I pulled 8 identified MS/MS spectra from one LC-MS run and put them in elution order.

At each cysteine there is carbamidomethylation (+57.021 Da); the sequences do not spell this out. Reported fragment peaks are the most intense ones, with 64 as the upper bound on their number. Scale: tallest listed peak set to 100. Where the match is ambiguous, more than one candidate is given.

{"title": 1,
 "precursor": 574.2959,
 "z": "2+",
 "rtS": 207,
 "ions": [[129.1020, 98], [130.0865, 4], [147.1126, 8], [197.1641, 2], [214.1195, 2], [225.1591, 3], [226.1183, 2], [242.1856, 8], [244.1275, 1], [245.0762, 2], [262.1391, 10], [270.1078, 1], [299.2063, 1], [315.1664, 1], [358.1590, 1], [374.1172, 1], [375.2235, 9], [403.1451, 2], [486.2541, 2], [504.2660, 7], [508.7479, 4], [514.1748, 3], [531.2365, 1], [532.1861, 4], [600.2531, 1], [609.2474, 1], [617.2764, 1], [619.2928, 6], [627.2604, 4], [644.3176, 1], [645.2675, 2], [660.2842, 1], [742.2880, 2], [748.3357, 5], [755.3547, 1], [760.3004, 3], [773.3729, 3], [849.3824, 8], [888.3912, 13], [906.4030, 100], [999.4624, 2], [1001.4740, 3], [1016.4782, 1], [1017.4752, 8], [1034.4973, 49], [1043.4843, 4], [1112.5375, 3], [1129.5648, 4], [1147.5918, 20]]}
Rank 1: LKGTEDELDK
Confidence: high, 99%
Alternatives: none
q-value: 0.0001
Peak assignments:
129.1020: y1-H2O
130.0865: y1-NH3
147.1126: y1
225.1591: b2-NH3
242.1856: b2
244.1275: y2-H2O
245.0762: internal ED
262.1391: y2
299.2063: b3
358.1590: internal DEL
374.1172: internal EDE
375.2235: y3
403.1451: internal GTED
486.2541: y4-H2O
504.2660: y4
508.7479: y9-H2O(2+)
619.2928: y5
644.3176: b6
748.3357: y6
755.3547: b7-H2O
773.3729: b7
849.3824: y7
888.3912: y8-H2O
906.4030: y8
1001.4740: b9
1016.4782: y9-H2O
1017.4752: y9-NH3
1034.4973: y9

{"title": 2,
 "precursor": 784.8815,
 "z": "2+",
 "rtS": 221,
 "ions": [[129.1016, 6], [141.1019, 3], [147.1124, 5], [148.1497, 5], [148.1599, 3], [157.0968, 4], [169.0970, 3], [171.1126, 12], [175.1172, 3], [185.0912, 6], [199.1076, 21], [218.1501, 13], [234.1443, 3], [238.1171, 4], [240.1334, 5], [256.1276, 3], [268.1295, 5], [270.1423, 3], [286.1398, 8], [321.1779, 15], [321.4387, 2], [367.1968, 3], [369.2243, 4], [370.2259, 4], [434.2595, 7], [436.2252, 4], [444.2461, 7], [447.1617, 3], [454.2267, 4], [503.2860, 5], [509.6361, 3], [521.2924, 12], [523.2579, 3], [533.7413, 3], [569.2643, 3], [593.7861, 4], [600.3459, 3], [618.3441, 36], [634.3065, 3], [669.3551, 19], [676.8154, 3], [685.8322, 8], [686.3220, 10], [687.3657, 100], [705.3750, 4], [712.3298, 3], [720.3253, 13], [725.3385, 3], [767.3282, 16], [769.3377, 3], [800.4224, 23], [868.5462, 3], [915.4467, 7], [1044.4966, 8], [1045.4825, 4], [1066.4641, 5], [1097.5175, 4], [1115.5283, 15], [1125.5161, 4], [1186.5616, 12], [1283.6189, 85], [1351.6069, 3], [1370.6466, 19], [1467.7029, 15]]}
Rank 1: TPSPAAEDAREPEAK
Confidence: high, 99%
Alternatives: none
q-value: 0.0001
Peak assignments:
129.1016: y1-H2O
141.1019: internal PA-CO
147.1124: y1
157.0968: internal PS-CO
169.0970: internal PA
171.1126: a2
185.0912: internal PS
199.1076: b2
218.1501: y2
238.1171: internal SPA-H2O
240.1334: internal PAA
256.1276: internal SPA
268.1295: b3-H2O
286.1398: b3
436.2252: b5-H2O
444.2461: y4
454.2267: b5
593.7861: y11(2+)
676.8154: y13-H2O(2+)
685.8322: y13(2+)
725.3385: y14-H2O(2+)
769.3377: b8
800.4224: y7
915.4467: y8
1044.4966: y9
1097.5175: y10-H2O
1115.5283: y10
1125.5161: b11
1186.5616: y11
1283.6189: y12
1351.6069: b13
1370.6466: y13
1467.7029: y14

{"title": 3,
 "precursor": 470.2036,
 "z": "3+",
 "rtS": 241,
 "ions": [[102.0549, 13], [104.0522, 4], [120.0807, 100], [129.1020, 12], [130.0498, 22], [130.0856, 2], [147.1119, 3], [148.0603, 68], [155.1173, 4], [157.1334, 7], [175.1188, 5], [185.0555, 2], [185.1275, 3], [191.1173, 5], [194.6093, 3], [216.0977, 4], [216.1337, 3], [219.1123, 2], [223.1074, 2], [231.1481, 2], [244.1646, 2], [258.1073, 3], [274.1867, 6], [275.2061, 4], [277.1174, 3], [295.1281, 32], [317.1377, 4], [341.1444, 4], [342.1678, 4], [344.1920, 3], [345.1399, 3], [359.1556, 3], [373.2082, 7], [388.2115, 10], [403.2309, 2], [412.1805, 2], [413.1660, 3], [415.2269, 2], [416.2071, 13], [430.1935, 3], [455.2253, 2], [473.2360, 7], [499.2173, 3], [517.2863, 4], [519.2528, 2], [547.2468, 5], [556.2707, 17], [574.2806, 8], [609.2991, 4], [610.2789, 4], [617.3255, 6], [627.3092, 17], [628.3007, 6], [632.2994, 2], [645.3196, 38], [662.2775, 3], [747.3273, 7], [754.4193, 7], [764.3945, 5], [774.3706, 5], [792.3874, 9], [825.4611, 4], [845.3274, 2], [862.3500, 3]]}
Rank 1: RCVMDDDNEVR
Confidence: fairly high, 90%
Alternatives: none
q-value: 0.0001
Peak assignments:
102.0549: immonium E
104.0522: immonium M
175.1188: y1
274.1867: y2
317.1377: b2
388.2115: a3
403.2309: y3
416.2071: b3
519.2528: a4
547.2468: b4
632.2994: y5
662.2775: b5
747.3273: y6
845.3274: y7-NH3
862.3500: y7

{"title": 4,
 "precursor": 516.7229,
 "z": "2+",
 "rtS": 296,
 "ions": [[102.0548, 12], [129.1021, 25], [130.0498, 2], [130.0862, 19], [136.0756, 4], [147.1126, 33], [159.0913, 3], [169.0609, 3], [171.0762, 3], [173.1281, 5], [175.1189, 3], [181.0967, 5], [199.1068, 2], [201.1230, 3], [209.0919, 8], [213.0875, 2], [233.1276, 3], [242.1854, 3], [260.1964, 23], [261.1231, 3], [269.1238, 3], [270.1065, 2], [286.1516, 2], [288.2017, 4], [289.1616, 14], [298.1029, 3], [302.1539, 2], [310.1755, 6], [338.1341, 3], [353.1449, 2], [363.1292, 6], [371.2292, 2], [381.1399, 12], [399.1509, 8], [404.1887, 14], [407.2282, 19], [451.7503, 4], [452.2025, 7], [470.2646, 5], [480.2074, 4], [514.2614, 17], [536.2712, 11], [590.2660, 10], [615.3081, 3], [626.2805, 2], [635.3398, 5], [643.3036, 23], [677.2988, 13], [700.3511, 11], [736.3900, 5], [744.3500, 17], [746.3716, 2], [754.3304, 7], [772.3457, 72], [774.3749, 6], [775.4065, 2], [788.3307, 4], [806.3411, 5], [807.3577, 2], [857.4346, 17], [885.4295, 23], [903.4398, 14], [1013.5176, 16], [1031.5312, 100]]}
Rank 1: EPESWDGGR
Confidence: fairly high, 90%
Alternatives: none
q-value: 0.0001
Peak assignments:
102.0548: a1
159.0913: immonium W
175.1189: y1
199.1068: a2
209.0919: b2-H2O
289.1616: y3
338.1341: b3-H2O
404.1887: y4
452.2025: y8(2+)
590.2660: y5
677.2988: y6
788.3307: y7-H2O
806.3411: y7

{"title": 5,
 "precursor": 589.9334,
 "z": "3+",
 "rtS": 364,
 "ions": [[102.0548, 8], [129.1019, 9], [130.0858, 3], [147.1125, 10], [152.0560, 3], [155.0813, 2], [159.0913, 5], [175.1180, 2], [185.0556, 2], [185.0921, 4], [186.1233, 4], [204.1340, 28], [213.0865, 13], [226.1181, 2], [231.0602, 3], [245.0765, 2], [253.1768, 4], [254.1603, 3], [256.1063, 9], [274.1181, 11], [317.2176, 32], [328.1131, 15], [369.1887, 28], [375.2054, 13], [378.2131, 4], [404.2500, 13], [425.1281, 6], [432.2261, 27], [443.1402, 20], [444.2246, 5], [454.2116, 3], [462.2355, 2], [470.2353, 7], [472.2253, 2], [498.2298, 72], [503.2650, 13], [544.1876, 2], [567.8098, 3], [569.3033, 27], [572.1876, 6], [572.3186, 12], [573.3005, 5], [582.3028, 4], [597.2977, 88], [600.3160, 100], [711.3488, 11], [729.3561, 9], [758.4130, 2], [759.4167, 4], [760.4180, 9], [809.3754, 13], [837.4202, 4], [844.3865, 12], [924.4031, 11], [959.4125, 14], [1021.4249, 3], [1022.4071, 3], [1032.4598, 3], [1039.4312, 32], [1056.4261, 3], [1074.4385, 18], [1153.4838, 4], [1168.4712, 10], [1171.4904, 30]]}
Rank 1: RPDEVPDDDEPAGPMK
Confidence: high, 99%
Alternatives: none
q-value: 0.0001
Peak assignments:
102.0548: immonium E
129.1019: y1-H2O
130.0858: y1-NH3
147.1125: y1
155.0813: internal GP
185.0921: internal PD-CO
213.0865: internal PD
226.1181: internal PAG
231.0602: internal DD
245.0765: internal DE
254.1603: b2
328.1131: internal PDD
369.1887: b3
375.2054: y3
432.2261: y4
443.1402: internal PDDD
454.2116: internal PAGPM
470.2353: a4
498.2298: b4
503.2650: y5
569.3033: a5
597.2977: b5
600.3160: y6
711.3488: y7-H2O
729.3561: y7
809.3754: b7
844.3865: y8
924.4031: b8
959.4125: y9
1021.4249: b9-H2O
1022.4071: b9-NH3
1039.4312: b9
1056.4261: y10-H2O
1074.4385: y10
1153.4838: y11-H2O
1168.4712: b10
1171.4904: y11

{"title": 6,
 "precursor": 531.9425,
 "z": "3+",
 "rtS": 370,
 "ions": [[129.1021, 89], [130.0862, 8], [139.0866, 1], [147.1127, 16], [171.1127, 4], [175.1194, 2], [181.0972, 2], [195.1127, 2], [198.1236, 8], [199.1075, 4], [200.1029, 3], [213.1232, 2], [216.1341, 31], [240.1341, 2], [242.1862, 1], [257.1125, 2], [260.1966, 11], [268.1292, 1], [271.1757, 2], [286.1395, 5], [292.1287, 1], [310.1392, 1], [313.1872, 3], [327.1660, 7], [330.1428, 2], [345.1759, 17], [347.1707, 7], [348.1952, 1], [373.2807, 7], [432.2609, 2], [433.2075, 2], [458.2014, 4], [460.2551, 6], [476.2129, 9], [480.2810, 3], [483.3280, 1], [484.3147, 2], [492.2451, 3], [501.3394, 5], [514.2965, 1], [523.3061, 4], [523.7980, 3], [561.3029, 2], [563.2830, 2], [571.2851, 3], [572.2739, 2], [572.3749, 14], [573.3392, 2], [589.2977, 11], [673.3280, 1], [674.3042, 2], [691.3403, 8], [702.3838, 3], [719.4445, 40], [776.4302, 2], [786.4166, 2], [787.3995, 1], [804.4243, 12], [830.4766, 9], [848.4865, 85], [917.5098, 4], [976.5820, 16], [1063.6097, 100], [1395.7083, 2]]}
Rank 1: TPSTTTSSHYLGTLK
Confidence: fairly high, 90%
Alternatives: none
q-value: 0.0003
Peak assignments:
129.1021: y1-H2O
130.0862: y1-NH3
147.1127: y1
171.1127: a2
181.0972: b2-H2O
199.1075: b2
242.1862: y2-H2O
260.1966: y2
268.1292: b3-H2O
286.1395: b3
1395.7083: y13

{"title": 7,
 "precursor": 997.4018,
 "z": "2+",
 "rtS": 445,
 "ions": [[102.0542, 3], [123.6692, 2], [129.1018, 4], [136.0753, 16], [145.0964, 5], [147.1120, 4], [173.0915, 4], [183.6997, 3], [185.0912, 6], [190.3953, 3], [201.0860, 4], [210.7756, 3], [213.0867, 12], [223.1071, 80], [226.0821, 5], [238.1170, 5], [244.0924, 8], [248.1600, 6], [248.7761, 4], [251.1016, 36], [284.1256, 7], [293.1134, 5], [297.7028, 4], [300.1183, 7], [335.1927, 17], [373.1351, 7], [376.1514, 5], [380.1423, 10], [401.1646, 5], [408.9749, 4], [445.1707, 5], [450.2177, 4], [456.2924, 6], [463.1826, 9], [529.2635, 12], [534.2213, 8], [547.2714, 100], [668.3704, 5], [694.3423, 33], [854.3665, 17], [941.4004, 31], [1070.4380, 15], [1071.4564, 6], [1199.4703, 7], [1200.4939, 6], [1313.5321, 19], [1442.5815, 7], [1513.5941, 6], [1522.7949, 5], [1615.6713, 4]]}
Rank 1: SYETAENEESCFPDSTK
Confidence: high, 99%
Alternatives: none
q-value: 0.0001
Peak assignments:
102.0542: immonium E
129.1018: y1-H2O
136.0753: immonium Y
145.0964: internal TA-CO
147.1120: y1
173.0915: internal TA
185.0912: internal PD-CO
201.0860: internal AE
213.0867: internal PD
223.1071: a2
226.0821: internal EN-H2O
244.0924: internal EN
248.1600: y2
251.1016: b2
293.1134: internal YE
300.1183: internal PDS
335.1927: y3
373.1351: internal ENE
380.1423: b3
401.1646: internal PDST
450.2177: y4
463.1826: b4-H2O
529.2635: y5-H2O
534.2213: b5-H2O
547.2714: y5
694.3423: y6
854.3665: y7
941.4004: y8
1070.4380: y9
1199.4703: y10
1313.5321: y11
1442.5815: y12
1513.5941: y13

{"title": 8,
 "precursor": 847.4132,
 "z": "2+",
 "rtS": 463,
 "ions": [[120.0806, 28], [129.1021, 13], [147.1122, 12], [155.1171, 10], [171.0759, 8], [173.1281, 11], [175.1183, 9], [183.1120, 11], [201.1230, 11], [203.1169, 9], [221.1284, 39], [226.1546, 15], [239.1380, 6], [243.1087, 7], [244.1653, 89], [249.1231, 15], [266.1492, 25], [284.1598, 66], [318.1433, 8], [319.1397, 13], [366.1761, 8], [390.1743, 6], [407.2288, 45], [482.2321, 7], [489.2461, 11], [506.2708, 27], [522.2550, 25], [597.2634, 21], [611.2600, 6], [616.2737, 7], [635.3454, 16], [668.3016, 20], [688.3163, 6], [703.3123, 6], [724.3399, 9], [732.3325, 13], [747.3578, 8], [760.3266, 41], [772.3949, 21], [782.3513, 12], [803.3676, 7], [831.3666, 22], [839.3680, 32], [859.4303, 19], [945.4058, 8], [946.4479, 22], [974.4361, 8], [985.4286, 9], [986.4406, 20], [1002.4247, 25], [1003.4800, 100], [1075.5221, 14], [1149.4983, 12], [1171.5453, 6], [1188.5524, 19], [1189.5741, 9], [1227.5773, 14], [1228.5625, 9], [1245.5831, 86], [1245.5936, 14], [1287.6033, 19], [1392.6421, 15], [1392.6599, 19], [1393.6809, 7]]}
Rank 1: LSTFGNAGSSHLDYPK
Confidence: high, 99%
Alternatives: none
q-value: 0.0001
Peak assignments:
120.0806: immonium F
129.1021: y1-H2O
147.1122: y1
173.1281: a2
183.1120: b2-H2O
201.1230: b2
221.1284: internal TF-CO
226.1546: y2-H2O
243.1087: internal GNA
244.1653: y2
249.1231: internal TF
284.1598: b3-H2O
319.1397: internal FGN
366.1761: internal HLD
390.1743: internal FGNA
407.2288: y3
506.2708: b5
522.2550: y4
635.3454: y5
688.3163: y13-NH3(2+)
747.3578: y14(2+)
772.3949: y6
782.3513: y15-NH3(2+)
859.4303: y7
946.4479: y8
986.4406: y9-NH3
1003.4800: y9
1171.5453: y11-NH3
1188.5524: y11
1227.5773: y12-H2O
1228.5625: y12-NH3
1245.5831: y12
1287.6033: b13
1392.6599: y13

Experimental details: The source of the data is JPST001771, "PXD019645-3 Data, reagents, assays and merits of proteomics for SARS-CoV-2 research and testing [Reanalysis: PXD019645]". Sample conditions: material: cells. Enzyme used for proteolysis: trypsin. Instrument used: Orbitrap Fusion Lumos.